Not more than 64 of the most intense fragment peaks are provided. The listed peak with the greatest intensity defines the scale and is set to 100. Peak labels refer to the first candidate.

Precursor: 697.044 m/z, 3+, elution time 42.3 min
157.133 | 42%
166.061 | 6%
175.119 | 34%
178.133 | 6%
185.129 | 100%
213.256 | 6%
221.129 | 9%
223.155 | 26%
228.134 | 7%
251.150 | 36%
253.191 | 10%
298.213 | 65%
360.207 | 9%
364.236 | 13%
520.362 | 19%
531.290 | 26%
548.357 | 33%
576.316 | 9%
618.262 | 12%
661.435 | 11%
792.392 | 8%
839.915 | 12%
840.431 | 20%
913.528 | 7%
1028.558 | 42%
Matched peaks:
157.133	a2
175.119	y1
185.129	b2
223.155	internal-LH-CO
228.134	internal-NL
251.150	internal-LH
298.213	b3
364.236	internal-LLH
520.362	a5
531.290	y9++
548.357	b5
576.316	y5
661.435	b6
792.392	y7
839.915	y14++
913.528	b8
1028.558	b9
First choice: IALLHIHDDLRSENLSSR (0.99)
Formula: C89H149N29O29 | Calculated mass: 2088.1076 Da | Share of listed intensity explained: 86% | Bond coverage: 10 of 17 | Residues the ladder does not order: I1-A2, H7-D8, L10-R11, S12-E13, N14-S17

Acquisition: Material from Microbacterium sp. was analysed. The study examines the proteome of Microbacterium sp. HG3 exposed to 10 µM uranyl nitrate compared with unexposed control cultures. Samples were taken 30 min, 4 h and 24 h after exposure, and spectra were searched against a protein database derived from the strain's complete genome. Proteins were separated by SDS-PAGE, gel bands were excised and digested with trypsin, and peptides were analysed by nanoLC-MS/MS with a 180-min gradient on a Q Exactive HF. The sample: strain: HG3. Protease for the digest: trypsin. Mass spectrometer: Q Exactive HF.